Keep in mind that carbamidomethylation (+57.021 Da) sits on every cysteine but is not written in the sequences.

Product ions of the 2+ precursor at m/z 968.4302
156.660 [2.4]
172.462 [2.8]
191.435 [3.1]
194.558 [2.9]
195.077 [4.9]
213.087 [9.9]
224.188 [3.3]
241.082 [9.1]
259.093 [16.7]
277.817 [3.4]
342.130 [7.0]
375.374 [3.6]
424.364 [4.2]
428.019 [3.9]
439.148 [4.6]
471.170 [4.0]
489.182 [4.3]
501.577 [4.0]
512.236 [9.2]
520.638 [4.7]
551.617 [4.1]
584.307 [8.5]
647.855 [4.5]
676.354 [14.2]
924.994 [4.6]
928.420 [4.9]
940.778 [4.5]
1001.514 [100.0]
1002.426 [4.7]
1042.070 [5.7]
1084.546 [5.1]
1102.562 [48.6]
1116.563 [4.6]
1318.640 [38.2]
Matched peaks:
mz,ion
676.354,y6+
1001.514,y9+ +PVE
1102.562,y10+ +T
1318.640,y12+ +SE
489.182,b4+
1084.546,y10-H2O+
213.087,b2-H2O+
342.130,b3-H2O+
471.170,b4-H2O+
241.082,int. EE-H2O
259.093,int. EE
512.236,int. PVEAD
Peptide call: ETEEESETPVEADLTEK
P(correct): 0.90
Molecular formula: C79H126N18O38; Precursor error: -1.1 ppm; Backbone bonds with an ion: 5 of 16; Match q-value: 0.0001; Protein match: Metastasis-associated protein MTA3 (Mta3, Q924K8); Protein's organism: Mus musculus; Precursor neutral mass: 1934.846 Da

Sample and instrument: Origin (species): Mus musculus. The study identifies RNA sequence elements in mouse 3′ UTRs that direct transcripts to neurites, using a massively parallel reporter assay in neuronal cell lines. Proteins binding the identified localization elements were found by pull-down with desthiobiotinylated RNA probes from lysates of differentiated CAD or N2a cells, followed by LC-MS/MS. The sample: material: RNA pull-down eluate from differentiated neuronal cell lysate; extract: desthiobiotinylated RNA affinity purification. Cleaved with trypsin. The spectra were recorded on Q Exactive HF. Peaks come from MaxQuant's processed lists, in which most multiply charged fragments are given as 1+.